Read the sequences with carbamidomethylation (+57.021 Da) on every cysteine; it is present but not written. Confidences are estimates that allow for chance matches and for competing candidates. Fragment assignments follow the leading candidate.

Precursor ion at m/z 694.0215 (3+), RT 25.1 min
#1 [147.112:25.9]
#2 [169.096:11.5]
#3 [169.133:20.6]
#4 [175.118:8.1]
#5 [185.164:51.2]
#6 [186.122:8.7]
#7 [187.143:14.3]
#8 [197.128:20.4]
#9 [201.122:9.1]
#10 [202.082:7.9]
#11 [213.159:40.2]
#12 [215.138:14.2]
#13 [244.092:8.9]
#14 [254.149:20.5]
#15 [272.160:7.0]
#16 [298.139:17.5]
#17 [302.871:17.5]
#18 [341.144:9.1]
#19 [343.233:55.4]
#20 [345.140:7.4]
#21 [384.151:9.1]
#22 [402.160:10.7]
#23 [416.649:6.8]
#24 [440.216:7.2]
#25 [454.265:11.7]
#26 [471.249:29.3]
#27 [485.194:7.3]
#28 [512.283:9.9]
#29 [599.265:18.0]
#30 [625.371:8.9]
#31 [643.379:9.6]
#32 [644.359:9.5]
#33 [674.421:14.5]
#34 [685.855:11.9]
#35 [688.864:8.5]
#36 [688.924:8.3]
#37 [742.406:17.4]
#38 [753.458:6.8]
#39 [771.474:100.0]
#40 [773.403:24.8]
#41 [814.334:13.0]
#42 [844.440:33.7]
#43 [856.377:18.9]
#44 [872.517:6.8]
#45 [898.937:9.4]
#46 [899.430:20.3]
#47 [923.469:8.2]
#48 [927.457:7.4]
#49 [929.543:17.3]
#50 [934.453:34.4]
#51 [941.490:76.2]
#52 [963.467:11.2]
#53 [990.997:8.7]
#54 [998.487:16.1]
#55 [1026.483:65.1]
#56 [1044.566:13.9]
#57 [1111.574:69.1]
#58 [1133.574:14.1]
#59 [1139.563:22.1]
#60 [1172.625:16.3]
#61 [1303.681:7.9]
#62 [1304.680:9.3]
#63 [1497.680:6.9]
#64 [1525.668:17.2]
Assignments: 147.112 = y1; 169.096 = int. PA; 169.133 = int. PV-CO; 185.164 = a2; 197.128 = int. PV; 202.082 = int. SN; 213.159 = b2; 272.160 = y5^2+; 298.139 = int. PAE; 343.233 = y3; 454.265 = y4-H2O; 471.249 = y9^2+; 599.265 = int. PAETAE; 644.359 = y6; 773.403 = y7; 844.440 = y8; 856.377 = b8; 898.937 = y17^2+; 934.453 = y18^2+; 941.490 = y9; 990.997 = y19^2+; 998.487 = a10; 1026.483 = b10; 1111.574 = a11; 1139.563 = b11
Candidate: VLASNEYGIGLPAETAEPVK with a sodium ion in place of a proton (+21.982 Da); the site is not settled
Probability correct: 90%
Alternatives: none
Species: Mus musculus | Neutral mass: 2079.043 Da

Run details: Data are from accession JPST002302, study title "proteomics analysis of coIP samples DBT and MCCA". Species sampled: Mus musculus. Conditions of this sample: genotype: wild type; treatment: anti-MCCA antibody pull-down. Digested with trypsin. Precursors were fragmented using HCD; instrument: Q Exactive.